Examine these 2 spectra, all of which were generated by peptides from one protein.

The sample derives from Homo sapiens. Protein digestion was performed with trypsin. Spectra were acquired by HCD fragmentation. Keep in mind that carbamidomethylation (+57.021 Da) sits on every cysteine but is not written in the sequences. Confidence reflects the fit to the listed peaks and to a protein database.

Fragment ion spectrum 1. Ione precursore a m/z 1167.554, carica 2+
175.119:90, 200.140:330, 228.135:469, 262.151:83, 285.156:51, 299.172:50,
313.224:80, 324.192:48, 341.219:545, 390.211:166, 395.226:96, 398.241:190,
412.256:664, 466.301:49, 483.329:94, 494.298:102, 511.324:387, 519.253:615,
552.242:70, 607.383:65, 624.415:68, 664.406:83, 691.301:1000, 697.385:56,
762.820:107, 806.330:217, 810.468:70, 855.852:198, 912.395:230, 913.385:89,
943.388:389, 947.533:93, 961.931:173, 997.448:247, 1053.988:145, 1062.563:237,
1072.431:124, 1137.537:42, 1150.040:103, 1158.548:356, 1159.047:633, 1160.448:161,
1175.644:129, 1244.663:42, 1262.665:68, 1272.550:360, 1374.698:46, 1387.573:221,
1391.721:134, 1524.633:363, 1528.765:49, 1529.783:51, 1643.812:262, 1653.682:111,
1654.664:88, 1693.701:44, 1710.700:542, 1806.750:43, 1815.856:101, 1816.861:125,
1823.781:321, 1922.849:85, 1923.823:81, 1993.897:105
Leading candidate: NLIAVLGEHDLSEHDGDEQSR
Chance of being right: 99%
Peak labels:
175.119	y(1)
200.140	a(2)
228.135	b(2)
262.151	y(2)
313.224	a(3)
324.192	b(3)-17
341.219	b(3)
390.211	y(3)
395.226	b(4)-17
412.256	b(4)
483.329	a(5)
494.298	b(5)-17
511.324	b(5)
519.253	y(4)
607.383	b(6)-17
624.415	b(6)
664.406	b(7)-17
691.301	y(6)
762.820	y(13)(2+)
806.330	y(7)
810.468	b(8)
855.852	y(15)(2+)
912.395	y(16)(2+)
943.388	y(8)
947.533	b(9)
961.931	y(17)(2+)
997.448	y(18)(2+)
1053.988	y(19)(2+)
1062.563	b(10)
1072.431	y(9)
1158.548	parent-18(2+)
1159.047	parent-17(2+)
1175.644	b(11)
1244.663	b(12)-18
1262.665	b(12)
1272.550	y(11)
1374.698	b(13)-17
1387.573	y(12)
1391.721	b(13)
1524.633	y(13)
1528.765	b(14)
1643.812	b(15)
1653.682	y(14)
1710.700	y(15)
1806.750	y(16)-17
1815.856	b(17)
1816.861	b(17) iso1
1823.781	y(16)
1922.849	y(17)
1993.897	y(18)

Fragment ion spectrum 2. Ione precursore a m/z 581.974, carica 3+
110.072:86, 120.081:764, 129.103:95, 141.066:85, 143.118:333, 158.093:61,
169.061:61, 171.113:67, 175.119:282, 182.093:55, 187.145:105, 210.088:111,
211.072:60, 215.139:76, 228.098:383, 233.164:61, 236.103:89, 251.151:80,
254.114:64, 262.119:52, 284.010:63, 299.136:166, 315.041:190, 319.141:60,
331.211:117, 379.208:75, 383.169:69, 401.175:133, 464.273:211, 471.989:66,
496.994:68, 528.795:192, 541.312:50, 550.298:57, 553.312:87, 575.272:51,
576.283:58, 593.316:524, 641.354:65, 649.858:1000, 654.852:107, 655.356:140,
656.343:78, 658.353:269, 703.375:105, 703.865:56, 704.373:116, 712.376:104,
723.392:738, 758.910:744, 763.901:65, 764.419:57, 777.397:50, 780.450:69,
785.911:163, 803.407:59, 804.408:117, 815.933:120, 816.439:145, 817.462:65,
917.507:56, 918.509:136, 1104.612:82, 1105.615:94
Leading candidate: (ac)-ANAFLEELRPGSLER
Chance of being right: 99%
Peak labels:
120.081	F immonium
158.093	y(1)-17
175.119	y(1)
210.088	b(2)-18
211.072	b(2)-17
228.098	b(2)
299.136	b(3)
464.273	y(8)(2+)
528.795	y(9)(2+)
593.316	y(10)(2+)
649.858	y(11)(2+)
658.353	y(6)
723.392	y(12)(2+)
758.910	y(13)(2+)
815.933	y(14)(2+)
816.439	y(14)(2+) iso1

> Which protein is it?
Coagulation factor VII (F7, P08709).

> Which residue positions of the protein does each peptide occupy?
ANAFLEELRPGSLER (61-75), NLIAVLGEHDLSEHDGDEQSR (263-283).

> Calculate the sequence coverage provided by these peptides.
36 of 466 residues (8%).